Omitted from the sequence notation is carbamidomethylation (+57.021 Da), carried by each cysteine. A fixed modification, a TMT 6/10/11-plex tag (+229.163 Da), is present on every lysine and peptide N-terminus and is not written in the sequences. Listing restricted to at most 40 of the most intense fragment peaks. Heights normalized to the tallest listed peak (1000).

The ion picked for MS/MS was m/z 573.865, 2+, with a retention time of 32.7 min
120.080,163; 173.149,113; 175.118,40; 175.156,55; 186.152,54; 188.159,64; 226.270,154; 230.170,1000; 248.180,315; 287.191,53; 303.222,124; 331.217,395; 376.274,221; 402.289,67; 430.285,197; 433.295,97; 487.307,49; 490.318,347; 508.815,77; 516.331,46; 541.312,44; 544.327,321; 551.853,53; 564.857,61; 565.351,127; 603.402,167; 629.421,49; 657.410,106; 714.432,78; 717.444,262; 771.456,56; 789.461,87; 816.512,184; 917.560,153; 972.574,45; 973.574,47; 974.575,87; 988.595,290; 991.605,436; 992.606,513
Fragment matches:
230.170 cleaved tag
331.217 b1
490.318 y3
544.327 b3
717.444 y5
376.274 y1
430.285 b2
816.512 y6
603.402 y4
565.351 precursor-NH3(2+)
303.222 a1
657.410 b4
433.295 y2
714.432 b5
402.289 a2
564.857 precursor-H2O(2+)
771.456 b6
629.421 a4
516.331 a3
Peptide: TVNLGGK, 0.99
Modified residues: only the fixed ones
Chemical formula: C45[13C]8H93N11[15N]2O14
Bond coverage: 6 of 6
Protein's organism: Homo sapiens
Order not shown by the fragments: none

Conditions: Organism(s): Homo sapiens. Conditions of this sample: strain: SaOS-2; material: osteosarcoma cells; tmt mix: MST4 overexpression and empty vector control, three replicates each. The proteins were cleaved with trypsin. Acquired on Orbitrap Fusion with HCD.